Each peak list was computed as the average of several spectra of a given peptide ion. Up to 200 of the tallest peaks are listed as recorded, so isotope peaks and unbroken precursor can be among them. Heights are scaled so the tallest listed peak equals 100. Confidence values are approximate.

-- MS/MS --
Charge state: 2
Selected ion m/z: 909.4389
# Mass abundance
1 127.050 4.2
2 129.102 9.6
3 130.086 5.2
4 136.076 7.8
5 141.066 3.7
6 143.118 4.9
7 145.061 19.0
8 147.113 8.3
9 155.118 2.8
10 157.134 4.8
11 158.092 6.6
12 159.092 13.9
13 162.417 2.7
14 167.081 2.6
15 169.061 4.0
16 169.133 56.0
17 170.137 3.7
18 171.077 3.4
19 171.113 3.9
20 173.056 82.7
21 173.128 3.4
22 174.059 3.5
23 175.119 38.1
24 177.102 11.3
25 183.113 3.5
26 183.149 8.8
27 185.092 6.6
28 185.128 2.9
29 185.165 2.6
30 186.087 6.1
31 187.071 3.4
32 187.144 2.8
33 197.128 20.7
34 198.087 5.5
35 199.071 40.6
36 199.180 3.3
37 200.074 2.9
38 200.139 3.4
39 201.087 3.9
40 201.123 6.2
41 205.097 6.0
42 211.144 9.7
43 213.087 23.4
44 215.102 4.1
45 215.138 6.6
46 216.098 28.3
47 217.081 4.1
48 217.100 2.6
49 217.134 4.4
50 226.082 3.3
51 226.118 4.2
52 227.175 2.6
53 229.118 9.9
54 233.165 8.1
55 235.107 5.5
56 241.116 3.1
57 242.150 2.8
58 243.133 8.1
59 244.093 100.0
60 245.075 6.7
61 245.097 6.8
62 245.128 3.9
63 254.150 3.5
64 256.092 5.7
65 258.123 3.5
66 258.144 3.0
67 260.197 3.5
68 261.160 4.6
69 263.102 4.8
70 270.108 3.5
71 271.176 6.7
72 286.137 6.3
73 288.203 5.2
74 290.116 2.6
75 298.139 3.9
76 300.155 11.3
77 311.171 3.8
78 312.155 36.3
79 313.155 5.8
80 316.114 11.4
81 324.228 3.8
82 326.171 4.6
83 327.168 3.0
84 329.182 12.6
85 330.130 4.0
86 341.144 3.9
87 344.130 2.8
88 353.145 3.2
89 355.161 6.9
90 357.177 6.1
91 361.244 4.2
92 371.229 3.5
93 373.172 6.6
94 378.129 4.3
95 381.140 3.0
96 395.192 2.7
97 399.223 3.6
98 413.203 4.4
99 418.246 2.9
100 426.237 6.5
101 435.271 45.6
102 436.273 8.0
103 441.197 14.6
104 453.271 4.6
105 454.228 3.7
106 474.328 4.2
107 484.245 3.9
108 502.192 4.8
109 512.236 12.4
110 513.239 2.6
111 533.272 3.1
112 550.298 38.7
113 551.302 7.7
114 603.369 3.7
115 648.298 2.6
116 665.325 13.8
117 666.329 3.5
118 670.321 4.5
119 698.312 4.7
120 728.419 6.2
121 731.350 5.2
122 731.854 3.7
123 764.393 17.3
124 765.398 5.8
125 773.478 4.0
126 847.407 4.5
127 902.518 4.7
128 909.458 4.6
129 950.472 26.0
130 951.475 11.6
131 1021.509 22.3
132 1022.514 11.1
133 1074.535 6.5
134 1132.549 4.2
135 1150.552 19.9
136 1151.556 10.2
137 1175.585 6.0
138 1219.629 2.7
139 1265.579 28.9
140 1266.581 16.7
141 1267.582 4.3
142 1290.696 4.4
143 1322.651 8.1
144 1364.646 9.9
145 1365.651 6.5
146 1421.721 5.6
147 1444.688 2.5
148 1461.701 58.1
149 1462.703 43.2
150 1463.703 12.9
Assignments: 145.061 a2, 157.134 int(AL-CO), 158.092 y1-NH3, 159.092 immonium W, 169.133 int(PV-CO), 170.137 int(PV-CO) isotope, 173.056 b2, 174.059 b2 isotope, 175.119 y1, 183.149 int(LP-CO), 185.128 int(AL), 197.128 int(PV), 201.087 int(EA), 211.144 int(LP), 215.102 int(VD), 216.098 a3, 217.081 int(DE-CO), 217.100 a3 isotope, 226.082 b3-H2O, 233.165 int(FI-CO), 235.107 int(DF-CO), 242.150 int(GAL), 244.093 b3, 245.075 int(DE), 245.097 b3 isotope, 258.123 int(AW), 261.160 int(FI), 263.102 int(DF), 271.176 y2-NH3, 288.203 y2, 312.155 int(PVD), 313.155 int(PVD) isotope, 316.114 int(DEA), 329.182 a4, 330.130 int(VDD), 357.177 b4, 378.129 int(DDF), 418.246 y3-NH3, 426.237 a5, 435.271 y3, 436.273 y3 isotope, 441.197 int(PVDE), 454.228 b5, 502.192 int(DEAW), 512.236 int(PVDEA), 513.239 int(PVDEA) isotope, 533.272 y4-NH3, 550.298 y4, 551.302 y4 isotope, 648.298 y5-NH3, 665.325 y5, 666.329 y5 isotope, 698.312 int(PVDEAW), 731.350 y12++, 731.854 y12++ isotope, 764.393 y6, 765.398 y6 isotope, 950.472 y7, 951.475 y7 isotope, 1021.509 y8, 1022.514 y8 isotope, 1132.549 y9-H2O, 1150.552 y9, 1151.556 y9 isotope, 1265.579 y10, 1266.581 y10 isotope, 1267.582 y10 2nd isotope, 1364.646 y11, 1365.651 y11 isotope, 1461.701 y12, 1462.703 y12 isotope, 1463.703 y12 2nd isotope
Best candidate: N[+0.9840]GALPVDEAWVDDFIR (secure, 99%)
Chemical formula: C82H120N20O27 | Backbone bonds with an ion: 14 of 15 | Order taken from the database: N1-G2

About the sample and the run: Species sampled: Escherichia coli. The spectra were recorded with HCD fragmentation.